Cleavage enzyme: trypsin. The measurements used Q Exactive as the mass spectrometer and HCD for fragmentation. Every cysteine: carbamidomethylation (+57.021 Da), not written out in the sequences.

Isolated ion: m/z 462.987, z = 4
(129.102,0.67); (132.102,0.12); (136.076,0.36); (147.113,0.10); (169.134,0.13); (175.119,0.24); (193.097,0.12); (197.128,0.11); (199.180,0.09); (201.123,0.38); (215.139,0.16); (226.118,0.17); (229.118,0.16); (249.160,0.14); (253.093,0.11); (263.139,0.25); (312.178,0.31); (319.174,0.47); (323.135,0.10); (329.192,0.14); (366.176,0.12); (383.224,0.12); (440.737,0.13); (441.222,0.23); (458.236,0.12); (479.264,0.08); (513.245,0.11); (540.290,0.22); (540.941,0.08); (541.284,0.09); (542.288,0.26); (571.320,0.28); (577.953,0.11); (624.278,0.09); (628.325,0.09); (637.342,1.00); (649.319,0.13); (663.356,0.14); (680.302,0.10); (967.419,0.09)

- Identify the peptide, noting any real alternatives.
  VELDHFLDDKPVEHR - almost certain, 99%

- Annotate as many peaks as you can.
  y1 175.119; y2 312.178; y3 441.222; y4 540.290; y5 637.342; y5^2+ 319.174; y6^2+ 383.224; y7^2+ 440.737; y10^2+ 628.325; y13^3+ 540.941; b2 229.118; a2 201.123; internal PV-28 169.134; internal PV 197.128; internal DH 253.093; internal LDH 366.176; internal LDHF 513.245

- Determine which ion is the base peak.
  The signal at m/z 637.342 corresponds to y5, namely the last 5 residues (PVEHR), charge 1+.

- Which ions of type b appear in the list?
  b2.

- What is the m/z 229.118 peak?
  The signal at m/z 229.118 is annotated b2: the first 2 residues (VE), charge 1+.

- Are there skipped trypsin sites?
  Zero.